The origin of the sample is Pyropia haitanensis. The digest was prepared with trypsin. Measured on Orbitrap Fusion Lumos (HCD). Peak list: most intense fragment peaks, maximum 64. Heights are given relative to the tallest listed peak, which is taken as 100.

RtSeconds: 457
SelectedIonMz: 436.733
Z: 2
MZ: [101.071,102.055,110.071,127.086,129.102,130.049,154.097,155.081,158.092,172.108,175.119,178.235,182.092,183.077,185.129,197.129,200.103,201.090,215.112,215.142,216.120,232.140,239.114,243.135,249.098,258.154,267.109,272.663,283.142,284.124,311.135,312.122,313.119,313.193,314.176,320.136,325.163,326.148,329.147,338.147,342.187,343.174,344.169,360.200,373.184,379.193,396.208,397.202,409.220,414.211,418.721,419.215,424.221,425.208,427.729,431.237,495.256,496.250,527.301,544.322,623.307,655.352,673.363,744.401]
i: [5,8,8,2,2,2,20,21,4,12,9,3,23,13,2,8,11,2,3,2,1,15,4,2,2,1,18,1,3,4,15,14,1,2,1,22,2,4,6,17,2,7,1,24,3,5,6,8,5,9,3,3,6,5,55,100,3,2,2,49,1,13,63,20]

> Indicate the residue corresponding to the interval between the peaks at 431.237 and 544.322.
The gap comes to 113.085. The residue that fits is leucine or isoleucine (L/I), residue mass 113.084.

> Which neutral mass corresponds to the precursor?
Multiplying (m/z − 1.00728) by 2 gives a neutral mass of 871.451 Da.

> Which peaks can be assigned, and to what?
y1 +R 175.12, y2 +G 232.14, y3 +Q 360.20, y4 +A 431.24, y4^2+ 216.12, y5 +I 544.32, y5^2+ 272.66, y6 +E 673.36, y7 +A 744.40, b2 +QA 200.10, b3 +E 329.15, y1-NH3 158.09, y2-NH3 215.11, y3-H2O 342.19, y3-NH3 343.17, y4-NH3 414.21, y6-H2O 655.35, b2-H2O 182.09, b2-NH3 183.08, b3-H2O 311.14, b3-NH3 312.12, b4-H2O 424.22, b4-NH3 425.21, b5-H2O 495.26, a1 101.07, a2 172.11, prec-H2O^2+ 427.73, internal IA 185.13, internal EI 243.14, immonium E 102.06

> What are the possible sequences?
{"QAEIAQGR": "near certain, 99%"}